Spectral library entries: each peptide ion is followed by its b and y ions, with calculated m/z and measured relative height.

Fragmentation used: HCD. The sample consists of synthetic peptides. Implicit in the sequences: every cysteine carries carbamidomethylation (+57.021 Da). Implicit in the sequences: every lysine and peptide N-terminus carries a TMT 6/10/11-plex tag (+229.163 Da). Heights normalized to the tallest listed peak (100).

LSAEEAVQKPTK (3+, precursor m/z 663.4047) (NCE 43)
343.254 63 b1
376.276 53 y1
430.286 52 b2
477.323 26 y2
501.323 40 b3
530.350 7 y5 2+
574.376 99 y3
630.366 78 b4
759.409 100 b5
830.446 66 b6
929.514 19 b7
931.634 4 y4
1057.573 10 b8

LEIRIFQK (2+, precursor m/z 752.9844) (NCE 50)
343.254 48 b1
371.245 2 b4 2+
376.276 24 y1
472.297 100 b2
504.334 8 y2
517.340 3 y6 2+
585.381 24 b3
651.403 9 y3
741.482 7 b4
764.487 3 y4
1001.635 2 b6
1033.672 2 y6

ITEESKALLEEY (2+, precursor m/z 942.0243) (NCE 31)
182.081 2 y1
343.254 20 b1
440.166 1 y3
444.302 6 b2
573.345 12 b3
573.842 13 b6 2+
609.361 35 b7 2+
665.903 72 b8 2+
702.387 13 b4
722.445 69 b9 2+
786.966 99 b10 2+
789.419 4 b5
851.487 100 b11 2+
1094.630 4 y7
1146.677 4 b6
1181.661 10 y8
1217.714 6 b7
1310.704 9 y9
1330.798 5 b8
1439.747 8 y10
1443.882 4 b9
1540.794 26 y11
1572.925 2 b10

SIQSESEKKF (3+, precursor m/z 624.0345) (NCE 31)
166.086 13 y1
317.202 39 b1
430.286 36 b2
440.805 58 y3 2+
505.326 12 y4 2+
523.344 22 y2
548.842 100 y5 2+
558.345 32 b3
645.377 12 b4
656.879 54 y7 2+
674.380 26 b8 2+
720.909 54 y8 2+
774.419 57 b5
777.451 62 y9 2+
861.452 8 b6
990.494 22 b7
1312.751 7 y7

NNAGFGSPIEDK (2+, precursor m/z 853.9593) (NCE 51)
344.213 100 b1
376.276 43 y1
458.256 71 b2
459.261 13 y6 2+
491.303 10 y2
529.293 31 b3
586.315 38 b4
620.345 7 y3
733.383 13 b5
790.405 12 b6
830.482 4 y5
877.437 4 b7

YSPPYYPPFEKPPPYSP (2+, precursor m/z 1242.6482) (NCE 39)
116.071 2 y1
203.103 9 y2
393.234 62 b1
463.219 14 y4
480.266 100 b2
560.271 78 y5
577.318 5 b3
657.324 80 y6
674.371 3 b4
742.903 5 y11 2+
837.434 44 b5
914.490 22 b11 2+
963.016 8 b12 2+
1000.498 48 b6
1003.019 3 y15 2+
1014.582 7 y7
1097.551 4 b7
1141.601 3 b15 2+
1387.746 7 y10
1470.714 4 b10
1484.799 10 y11

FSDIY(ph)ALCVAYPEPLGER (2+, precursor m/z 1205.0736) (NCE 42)
175.119 36 y1
361.183 10 y3
377.239 28 b1
464.271 16 b2
571.320 61 y5
579.298 100 b3
692.382 22 b4
797.415 23 y7
935.411 15 b5
960.479 8 y8
1006.448 12 b6
1031.516 11 y9
1119.532 8 b7
1130.584 7 y10
1290.615 7 y11
1403.699 4 y12
1474.736 5 y13

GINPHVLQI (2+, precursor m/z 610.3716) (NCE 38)
260.160 3 y2
287.192 2 b1
373.245 1 y3
374.719 100 b5 2+
400.276 6 b2
424.253 39 b6 2+
480.795 10 b7 2+
514.319 68 b3
544.824 4 b8 2+
611.371 17 b4
748.430 15 b5
847.499 4 b6

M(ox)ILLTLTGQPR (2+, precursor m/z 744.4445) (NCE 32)
175.119 21 y1
272.172 35 y2
377.206 50 b1
457.252 19 y4
490.290 25 b2
558.299 24 y5
603.374 25 b3
671.383 32 y6
772.431 70 y7
817.505 19 b5
885.515 73 y8
930.590 11 b6
998.599 100 y9
1088.659 4 b8
1111.683 84 y10
1216.717 17 b9
1313.770 6 b10

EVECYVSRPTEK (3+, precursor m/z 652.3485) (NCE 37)
352.213 16 y4 2+
359.213 33 b1
376.276 24 y1
458.281 14 b2
473.780 4 y6 2+
505.318 13 y2
523.314 4 y7 2+
587.324 30 b3
604.845 6 y8 2+
606.366 14 y3
626.813 35 b8 2+
684.861 27 y9 2+
703.419 100 y4
725.864 1 b10 2+
747.354 46 b4
749.382 17 y10 2+
790.385 11 b11 2+
798.916 40 y11 2+
910.418 36 b5
946.552 3 y6
1009.486 17 b6
1045.620 2 y7
1096.518 8 b7
1368.714 2 y9
1497.757 1 y10

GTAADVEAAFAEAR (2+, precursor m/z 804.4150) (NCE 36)
175.119 36 y1
246.156 68 y2
287.192 25 b1
375.199 5 y3
388.239 25 b2
446.236 8 y4
459.276 25 b3
530.314 18 b4
593.304 6 y5
645.341 100 b5
664.341 12 y6
735.378 30 y7
744.409 32 b6
864.421 13 y8
873.452 35 b7
944.489 21 b8
963.489 59 y9
1015.526 32 b9
1078.516 13 y10
1149.553 9 y11
1162.594 11 b10
1220.591 15 y12
1233.631 6 b11
1362.674 10 b12
1433.711 11 b13

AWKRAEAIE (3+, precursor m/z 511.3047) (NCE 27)
148.060 100 y1
261.145 33 y2
301.207 31 b1
422.776 21 b3 2+
487.287 44 b2
636.385 51 b7 2+
692.927 33 b8 2+

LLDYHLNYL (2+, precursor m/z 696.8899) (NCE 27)
295.165 6 y2
343.254 2 b1
409.208 5 y3
436.247 47 b5 2+
492.789 29 b6 2+
522.292 3 y4
549.811 100 b7 2+
571.365 23 b3
631.343 54 b8 2+
659.351 2 y5
734.429 8 b4
822.414 4 y6
871.488 8 b5
984.572 6 b6